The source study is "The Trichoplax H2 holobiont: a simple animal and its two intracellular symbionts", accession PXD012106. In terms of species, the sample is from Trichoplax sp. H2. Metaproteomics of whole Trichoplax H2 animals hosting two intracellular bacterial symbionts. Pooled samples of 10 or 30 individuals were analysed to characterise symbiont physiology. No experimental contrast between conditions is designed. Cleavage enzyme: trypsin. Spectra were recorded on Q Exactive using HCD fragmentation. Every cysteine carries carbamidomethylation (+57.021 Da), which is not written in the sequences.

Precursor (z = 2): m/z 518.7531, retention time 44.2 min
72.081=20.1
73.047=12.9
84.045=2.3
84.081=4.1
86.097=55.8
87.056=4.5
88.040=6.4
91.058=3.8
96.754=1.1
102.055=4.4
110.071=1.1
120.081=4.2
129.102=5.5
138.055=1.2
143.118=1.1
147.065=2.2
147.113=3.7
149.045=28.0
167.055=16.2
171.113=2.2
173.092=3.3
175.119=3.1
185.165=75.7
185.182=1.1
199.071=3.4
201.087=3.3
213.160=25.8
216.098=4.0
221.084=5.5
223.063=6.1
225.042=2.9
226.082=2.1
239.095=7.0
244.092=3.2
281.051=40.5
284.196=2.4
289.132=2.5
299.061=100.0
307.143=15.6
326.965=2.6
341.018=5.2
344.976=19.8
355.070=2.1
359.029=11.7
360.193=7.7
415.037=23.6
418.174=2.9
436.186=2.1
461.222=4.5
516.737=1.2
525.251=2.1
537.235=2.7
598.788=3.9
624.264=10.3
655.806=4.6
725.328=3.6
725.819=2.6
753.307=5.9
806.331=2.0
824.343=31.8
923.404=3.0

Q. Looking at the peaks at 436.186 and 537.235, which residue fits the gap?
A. The residue matching the gap of 101.049 is threonine (T), residue mass 101.048.

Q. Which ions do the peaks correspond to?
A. 147.11 y1 +K, 307.14 y2 +C, 436.19 y3 +E, 537.24 y4 +T, 624.26 y5 +S, 753.31 y6 +E, 824.34 y7 +A, 923.40 y8 +V, 213.16 b2 +LV, 284.20 b3 +A, 129.10 y1-H2O, 289.13 y2-H2O, 418.17 y3-H2O, 806.33 y7-H2O, 185.17 a2, 143.12 int VA-CO, 171.11 int VA, 173.09 int AE-CO, 201.09 int AE, 72.08 imm. V, 84.05 imm. E-H2O, 84.08 imm. K-NH3, 86.10 imm. L/I, 102.06 imm. E

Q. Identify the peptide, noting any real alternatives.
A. LVAESTECK
Posterior probability: 99%